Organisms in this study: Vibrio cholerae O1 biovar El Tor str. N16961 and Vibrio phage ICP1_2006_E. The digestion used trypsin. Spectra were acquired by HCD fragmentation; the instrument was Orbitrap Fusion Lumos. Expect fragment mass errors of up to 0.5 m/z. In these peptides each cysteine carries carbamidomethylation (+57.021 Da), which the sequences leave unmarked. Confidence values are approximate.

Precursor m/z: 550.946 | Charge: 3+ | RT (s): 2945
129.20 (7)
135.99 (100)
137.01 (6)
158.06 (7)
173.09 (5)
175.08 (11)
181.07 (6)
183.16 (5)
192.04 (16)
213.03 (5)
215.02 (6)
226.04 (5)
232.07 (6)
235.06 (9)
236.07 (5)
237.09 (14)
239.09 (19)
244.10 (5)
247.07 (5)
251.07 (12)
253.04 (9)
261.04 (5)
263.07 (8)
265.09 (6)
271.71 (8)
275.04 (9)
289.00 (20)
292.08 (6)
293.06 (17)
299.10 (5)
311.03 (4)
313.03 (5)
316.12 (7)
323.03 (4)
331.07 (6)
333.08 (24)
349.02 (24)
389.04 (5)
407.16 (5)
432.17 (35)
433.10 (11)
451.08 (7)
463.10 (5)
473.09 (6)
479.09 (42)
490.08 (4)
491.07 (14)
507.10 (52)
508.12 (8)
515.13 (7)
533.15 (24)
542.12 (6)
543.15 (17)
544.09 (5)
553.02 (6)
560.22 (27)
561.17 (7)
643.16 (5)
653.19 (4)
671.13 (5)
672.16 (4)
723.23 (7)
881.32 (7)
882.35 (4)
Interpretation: YTDKYVGTYQVTGR (0.99)
Mods: none
Formula: C74H111N19O24
Bond coverage: 9 of 13
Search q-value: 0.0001
From protein: Uncharacterized protein ORF76 (ORF76, F1D198)
Location: 303-316
Residues whose order the peaks leave open: Y1-T2, D3-Y5, G7-T8
Ions assigned:
  135.99 Imm-Y
  432.17 y4
  560.22 y5
  333.08 y3
  543.15 y5-NH3
  237.09 a2
  175.08 y1
  433.10 y4 isotope
  561.17 y5 isotope
  881.32 y8
  316.12 y3-NH3
  723.23 y6
  215.02 y2-NH3
  232.07 y2
  265.09 b2
  544.09 y5-NH3 isotope
  247.07 b2-H2O
  671.13 b5
  882.35 y8 isotope
  653.19 b5-H2O